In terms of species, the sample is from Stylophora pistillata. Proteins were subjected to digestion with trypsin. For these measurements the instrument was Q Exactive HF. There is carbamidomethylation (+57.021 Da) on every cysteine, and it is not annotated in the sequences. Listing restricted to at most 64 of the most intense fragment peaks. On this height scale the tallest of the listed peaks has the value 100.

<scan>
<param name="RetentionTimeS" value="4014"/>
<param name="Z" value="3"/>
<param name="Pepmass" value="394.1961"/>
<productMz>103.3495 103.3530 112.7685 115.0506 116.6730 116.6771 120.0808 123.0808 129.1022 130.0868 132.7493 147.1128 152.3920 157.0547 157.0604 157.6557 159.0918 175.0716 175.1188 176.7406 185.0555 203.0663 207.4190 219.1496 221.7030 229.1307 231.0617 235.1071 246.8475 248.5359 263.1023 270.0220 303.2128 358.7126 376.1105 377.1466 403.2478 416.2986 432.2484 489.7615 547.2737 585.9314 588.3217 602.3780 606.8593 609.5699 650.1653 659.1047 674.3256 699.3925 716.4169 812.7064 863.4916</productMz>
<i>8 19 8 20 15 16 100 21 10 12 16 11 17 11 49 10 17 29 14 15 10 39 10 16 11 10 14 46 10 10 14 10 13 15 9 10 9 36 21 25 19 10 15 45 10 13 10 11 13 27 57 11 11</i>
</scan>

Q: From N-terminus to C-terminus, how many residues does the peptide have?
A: Its length is 9 residues.

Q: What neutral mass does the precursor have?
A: Taking the proton mass 1.00728 off the m/z and then multiplying by 3 gives 1179.566 Da.

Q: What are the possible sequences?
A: SDDFNWLRK, probability 0.99

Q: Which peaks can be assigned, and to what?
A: y1 147.11 | y2 303.21 | y3 416.30 | y4 602.38 | y5 716.42 | y5^2 358.71 | y6 863.49 | y6^2 432.25 | y7^2 489.76 | y8^2 547.27 | b2 203.07 | y1-18 129.10 | y1-17 130.09 | y5-17 699.39 | b2-18 185.06 | a2 175.07 | DD internal 231.06 | DF-28 internal 235.11 | DF internal 263.10 | DFN internal 377.15 | imm F 120.08 | imm W 159.09

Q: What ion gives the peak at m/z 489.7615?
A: Assignment for m/z 489.7615: y7^2, i.e. the last 7 residues (DFNWLRK), charge 2+.

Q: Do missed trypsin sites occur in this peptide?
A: 1 (after R8).